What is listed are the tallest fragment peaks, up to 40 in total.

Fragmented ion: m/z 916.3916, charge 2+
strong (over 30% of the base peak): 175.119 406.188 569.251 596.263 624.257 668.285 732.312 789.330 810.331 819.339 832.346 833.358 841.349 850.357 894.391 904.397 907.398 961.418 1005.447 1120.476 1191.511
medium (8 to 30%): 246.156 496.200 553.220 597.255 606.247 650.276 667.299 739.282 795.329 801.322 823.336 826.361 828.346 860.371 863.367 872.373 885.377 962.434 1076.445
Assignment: ITSVDTADTATYYC(cam)AR with an aluminium ion in place of three protons (+23.958 Da) (unlocalised) - 90%
Measured neutral mass: 1830.769 Da
Explained peaks:
y9+	1120.476
y8+	1005.447
y4+	569.251
y6+	833.358
y7+	904.397
y3+	406.188
y1+	175.119
y10+	1191.511
y5+	732.312
y10++	596.263
y2+	246.156

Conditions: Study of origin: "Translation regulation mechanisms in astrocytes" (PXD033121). Material from Mus musculus was analysed. Proteolysis was carried out with trypsin. Instrument used: Q Exactive HF. Fragmentation used: HCD.